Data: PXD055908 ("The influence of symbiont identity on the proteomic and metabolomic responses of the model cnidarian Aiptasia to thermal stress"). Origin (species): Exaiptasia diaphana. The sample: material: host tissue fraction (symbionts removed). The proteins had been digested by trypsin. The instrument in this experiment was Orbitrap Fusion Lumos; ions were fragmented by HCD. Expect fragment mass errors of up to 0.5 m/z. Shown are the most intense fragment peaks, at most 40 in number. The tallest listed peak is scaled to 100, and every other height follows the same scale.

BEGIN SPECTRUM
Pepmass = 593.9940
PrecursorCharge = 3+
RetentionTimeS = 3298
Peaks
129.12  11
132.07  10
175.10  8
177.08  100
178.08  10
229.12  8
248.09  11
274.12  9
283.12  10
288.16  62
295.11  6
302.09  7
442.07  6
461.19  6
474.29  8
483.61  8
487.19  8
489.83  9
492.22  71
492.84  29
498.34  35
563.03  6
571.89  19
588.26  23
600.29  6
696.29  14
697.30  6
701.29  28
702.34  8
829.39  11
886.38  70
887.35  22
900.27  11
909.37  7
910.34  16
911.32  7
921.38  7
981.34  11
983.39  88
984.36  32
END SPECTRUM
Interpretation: TAEPHPLLPGTIYTAAK, 0.60; else something unlisted, 0.40
Measured neutral mass: 1778.960 Da
Annotated peaks: 498.34 [b10-H2O++]; 588.26 [precursor-H2O+++]; 696.29 [b13++]; 129.12 [y1-H2O]; 274.12 [a3]; 302.09 [b3]; 921.38 [y9]; 461.19 [y9++]